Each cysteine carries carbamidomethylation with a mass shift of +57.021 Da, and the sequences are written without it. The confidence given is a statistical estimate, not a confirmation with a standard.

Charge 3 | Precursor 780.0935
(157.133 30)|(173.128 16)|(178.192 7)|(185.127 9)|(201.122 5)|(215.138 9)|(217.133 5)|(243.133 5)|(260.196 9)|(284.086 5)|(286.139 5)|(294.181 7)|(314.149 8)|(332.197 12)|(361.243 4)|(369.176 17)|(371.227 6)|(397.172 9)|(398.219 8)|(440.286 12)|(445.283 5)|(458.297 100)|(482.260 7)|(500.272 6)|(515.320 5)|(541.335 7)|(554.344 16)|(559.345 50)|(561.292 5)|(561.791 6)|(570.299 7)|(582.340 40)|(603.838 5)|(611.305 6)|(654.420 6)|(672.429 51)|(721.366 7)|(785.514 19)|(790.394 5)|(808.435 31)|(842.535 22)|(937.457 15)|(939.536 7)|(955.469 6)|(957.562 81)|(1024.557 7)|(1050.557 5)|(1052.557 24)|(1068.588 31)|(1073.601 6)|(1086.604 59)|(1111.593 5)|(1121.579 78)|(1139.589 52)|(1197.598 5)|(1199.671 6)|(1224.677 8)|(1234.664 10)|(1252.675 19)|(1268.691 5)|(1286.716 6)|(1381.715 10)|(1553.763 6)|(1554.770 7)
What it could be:
1. AIFLHPEPFSIEN(deam)GLLTPTLK (confidence 0.99)
Monoisotopic mass: 2337.2620 Da; Bonds covered: 16 of 20; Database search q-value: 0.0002; Source protein: Long-chain-fatty-acid--CoA ligase 5 (ACSL5, Q9ULC5); Protein's organism: Homo sapiens; Residues whose order the peaks leave open: A1-I2, P6-E7, P8-F9, L20-K21
Explained peaks: a2 (157.133), internal-SI-CO (173.128), b2 (185.127), internal-SI (201.122), internal-LT (215.138), internal-IE (243.133), y2 (260.196), internal-N(deam)GL (286.139), b3 (332.197), y3 (361.243), internal-FLH (398.219), y4-H2O (440.286), b4 (445.283), y4 (458.297), y5-H2O (541.335), a5 (554.344), y5 (559.345), b10-H2O^2 (561.292), b10-H2O^2 isotope (561.791), b10^2 (570.299), b5 (582.340), y6-H2O (654.420), y6 (672.429), y7 (785.514), b7 (808.435), y8 (842.535), y9 (957.562), a9 (1024.557), b9 (1052.557), y10-H2O (1068.588), y10 (1086.604), a10 (1111.593), b10-H2O (1121.579), b10 (1139.589), a11 (1224.677), b11-H2O (1234.664), b11 (1252.675), y12 (1286.716), b12 (1381.715), b14 (1553.763), b14 isotope (1554.770)

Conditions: The sample material stems from Homo sapiens. Digested with trypsin. Instrument: Orbitrap Fusion Lumos.